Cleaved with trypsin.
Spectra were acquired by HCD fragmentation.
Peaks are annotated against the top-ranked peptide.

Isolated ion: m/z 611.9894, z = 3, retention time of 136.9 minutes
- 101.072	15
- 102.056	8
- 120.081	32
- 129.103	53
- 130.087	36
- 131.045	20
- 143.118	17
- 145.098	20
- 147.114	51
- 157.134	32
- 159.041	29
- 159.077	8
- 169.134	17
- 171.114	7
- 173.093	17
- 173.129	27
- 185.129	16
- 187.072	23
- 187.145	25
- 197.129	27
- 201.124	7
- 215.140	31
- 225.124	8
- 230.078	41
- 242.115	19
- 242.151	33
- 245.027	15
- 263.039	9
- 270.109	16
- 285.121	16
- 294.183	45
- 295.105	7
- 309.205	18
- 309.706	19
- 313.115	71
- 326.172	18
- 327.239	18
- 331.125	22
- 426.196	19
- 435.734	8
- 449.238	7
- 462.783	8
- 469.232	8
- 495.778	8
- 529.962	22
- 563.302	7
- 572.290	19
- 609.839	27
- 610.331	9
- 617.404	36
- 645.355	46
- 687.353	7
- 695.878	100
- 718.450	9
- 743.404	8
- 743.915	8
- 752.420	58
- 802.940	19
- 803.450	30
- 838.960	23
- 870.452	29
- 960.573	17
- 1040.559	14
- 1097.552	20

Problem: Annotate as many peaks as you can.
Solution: [(147.11, "y1+"), (294.18, "y2+"), (197.13, "y3++"), (495.78, "y8++"), (609.84, "y10++"), (645.36, "y11++"), (695.88, "y12++"), (752.42, "y13++"), (802.94, "y14++"), (159.04, "b1+"), (230.08, "b2+"), (331.13, "b3+"), (129.10, "y1-H2O+"), (130.09, "y1-NH3+"), (743.92, "y13-NH3++"), (313.12, "b3-H2O+"), (426.20, "b4-H2O+"), (131.05, "a1+"), (145.10, "internal AT-CO"), (157.13, "internal AL-CO"), (173.09, "internal AT"), (185.13, "internal AL"), (187.15, "internal TL-CO"), (215.14, "internal TL"), (101.07, "imm(Q)"), (120.08, "imm(F)")]

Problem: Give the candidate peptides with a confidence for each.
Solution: (+43.01)-DATLTALDRGQQQVFK - 99%

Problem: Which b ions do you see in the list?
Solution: b1, b2 and b3.

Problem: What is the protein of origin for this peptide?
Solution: Trifunctional enzyme subunit alpha, mitochondrial (HADHA, P40939), residues 391 to 406.

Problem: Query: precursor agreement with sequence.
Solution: The theoretical value, m/z 611.9866, yields a relative error of +4.5 ppm.